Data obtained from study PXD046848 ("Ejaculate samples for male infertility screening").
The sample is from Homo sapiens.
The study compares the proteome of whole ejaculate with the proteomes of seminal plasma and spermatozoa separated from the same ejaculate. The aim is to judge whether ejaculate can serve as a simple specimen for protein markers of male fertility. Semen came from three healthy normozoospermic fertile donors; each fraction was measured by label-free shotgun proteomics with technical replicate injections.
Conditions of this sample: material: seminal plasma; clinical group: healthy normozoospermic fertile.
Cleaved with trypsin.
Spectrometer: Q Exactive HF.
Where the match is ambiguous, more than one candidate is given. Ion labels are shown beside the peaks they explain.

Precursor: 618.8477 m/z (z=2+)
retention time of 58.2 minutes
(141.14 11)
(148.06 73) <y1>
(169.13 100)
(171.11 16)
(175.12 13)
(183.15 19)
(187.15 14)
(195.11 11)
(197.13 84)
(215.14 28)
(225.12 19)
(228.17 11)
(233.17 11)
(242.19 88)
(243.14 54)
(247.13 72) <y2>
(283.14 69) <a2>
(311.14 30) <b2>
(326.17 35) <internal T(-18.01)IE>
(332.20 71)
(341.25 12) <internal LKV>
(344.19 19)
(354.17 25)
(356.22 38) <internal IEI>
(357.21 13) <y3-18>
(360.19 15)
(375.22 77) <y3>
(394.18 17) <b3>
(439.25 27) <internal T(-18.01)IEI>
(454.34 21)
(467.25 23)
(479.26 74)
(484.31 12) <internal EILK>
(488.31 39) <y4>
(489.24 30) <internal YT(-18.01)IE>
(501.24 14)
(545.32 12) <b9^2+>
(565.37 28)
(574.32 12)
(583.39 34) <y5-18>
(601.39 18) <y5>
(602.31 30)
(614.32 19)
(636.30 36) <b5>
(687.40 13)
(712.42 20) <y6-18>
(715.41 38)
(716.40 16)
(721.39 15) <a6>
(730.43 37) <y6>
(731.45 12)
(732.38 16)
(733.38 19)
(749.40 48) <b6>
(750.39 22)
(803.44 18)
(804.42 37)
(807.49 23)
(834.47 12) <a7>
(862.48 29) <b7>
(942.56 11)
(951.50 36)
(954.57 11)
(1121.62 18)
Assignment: FYT(-18.01)IEILKVE - fairly high, 85%
Calculated monoisotopic mass: 1235.6802 Da
Precursor error: +0.5 ppm
Matched intensity: 42%
Backbone bonds with an ion: 8 of 9
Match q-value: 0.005
Protein match: Prolactin-inducible protein (PIP, P12273)
Protein positions: 137-146
Organism: Homo sapiens
Measured neutral mass: 1235.681 Da